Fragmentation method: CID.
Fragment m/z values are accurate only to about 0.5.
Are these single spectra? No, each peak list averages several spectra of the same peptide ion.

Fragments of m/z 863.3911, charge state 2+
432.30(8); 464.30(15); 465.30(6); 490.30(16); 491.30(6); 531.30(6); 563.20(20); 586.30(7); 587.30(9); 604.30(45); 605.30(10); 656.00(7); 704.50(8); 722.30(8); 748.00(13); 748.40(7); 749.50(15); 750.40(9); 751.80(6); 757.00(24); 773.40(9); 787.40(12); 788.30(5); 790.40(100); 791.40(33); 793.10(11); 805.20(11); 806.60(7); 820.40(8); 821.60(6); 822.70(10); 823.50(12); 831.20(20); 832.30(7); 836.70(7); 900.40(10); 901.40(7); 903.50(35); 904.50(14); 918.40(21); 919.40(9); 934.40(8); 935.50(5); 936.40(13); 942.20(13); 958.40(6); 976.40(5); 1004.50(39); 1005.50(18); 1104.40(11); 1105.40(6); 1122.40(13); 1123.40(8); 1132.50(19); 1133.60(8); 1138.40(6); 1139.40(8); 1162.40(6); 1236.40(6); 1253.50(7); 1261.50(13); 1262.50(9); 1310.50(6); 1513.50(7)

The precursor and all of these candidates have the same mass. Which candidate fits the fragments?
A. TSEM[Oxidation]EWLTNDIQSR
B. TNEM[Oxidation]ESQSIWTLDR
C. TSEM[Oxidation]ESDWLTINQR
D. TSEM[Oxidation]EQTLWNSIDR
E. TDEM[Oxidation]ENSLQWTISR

Choice D, TSEM[Oxidation]EQTLWNSIDR. How many b and y ions match? 4 for A, 2 for B, 4 for C, 14 for D and 5 for E.

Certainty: near certain
Fragment assignments:
790.40	y6
604.30	y5
1004.50	y8
903.50	y7
791.40	y6 M+1
918.40	b8-H2O
1132.50	y9
1005.50	y8 M+1
490.30	y4
904.50	y7 M+1
936.40	b8
1122.40	b9
1261.50	y10
1104.40	b9-H2O
605.30	y5 M+1
1262.50	y10 M+1
773.40	y6-NH3
587.30	y5-NH3
1133.60	y9 M+1
722.30	b6
1123.40	b9 M+1
586.30	y5-H2O
491.30	y4 M+1
1236.40	b10